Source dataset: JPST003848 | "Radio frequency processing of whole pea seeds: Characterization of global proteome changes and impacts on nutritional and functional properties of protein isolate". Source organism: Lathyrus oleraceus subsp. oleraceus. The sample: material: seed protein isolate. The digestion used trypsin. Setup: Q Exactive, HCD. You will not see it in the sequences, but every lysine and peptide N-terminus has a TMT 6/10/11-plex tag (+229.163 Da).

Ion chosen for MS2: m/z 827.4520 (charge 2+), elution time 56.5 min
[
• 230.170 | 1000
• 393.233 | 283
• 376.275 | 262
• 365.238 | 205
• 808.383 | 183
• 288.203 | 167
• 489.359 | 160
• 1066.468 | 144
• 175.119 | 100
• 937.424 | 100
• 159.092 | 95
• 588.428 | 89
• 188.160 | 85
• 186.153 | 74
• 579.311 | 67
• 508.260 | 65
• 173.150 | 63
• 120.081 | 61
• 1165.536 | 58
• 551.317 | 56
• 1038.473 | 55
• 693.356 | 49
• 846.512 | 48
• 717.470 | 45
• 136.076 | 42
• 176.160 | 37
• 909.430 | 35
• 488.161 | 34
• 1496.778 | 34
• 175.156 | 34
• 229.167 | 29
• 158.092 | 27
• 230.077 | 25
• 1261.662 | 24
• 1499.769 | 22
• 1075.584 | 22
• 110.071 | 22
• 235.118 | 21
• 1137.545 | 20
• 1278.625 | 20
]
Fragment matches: 136.076 is imm. Y, 159.092 is imm. W, 230.077 is int. ND, 230.170 is intact tag, 365.238 is a1, 376.275 is y1, 393.233 is b1, 488.161 is int. NDEE, 489.359 is y2, 551.317 is a2, 579.311 is b2, 588.428 is y3, 693.356 is b3, 717.470 is y4, 808.383 is b4, 846.512 is y5, 909.430 is a5, 937.424 is b5, 1038.473 is a6, 1066.468 is b6, 1075.584 is y7, 1137.545 is a7, 1165.536 is b7, 1261.662 is y8, 1278.625 is b8
Peptide candidates: {"YWNDEEVLK": "secure, 99%"}
Mods: only the fixed ones
Elemental formula: C71[13C]8H118N14[15N]2O22
Theoretical neutral mass: 1652.8816 Da
Error: +4.8 ppm
Share of listed intensity explained: 79%
Cleavages seen: 8 of 8
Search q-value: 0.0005
Neutral mass: 1652.889 Da
Stretches of unproven order: none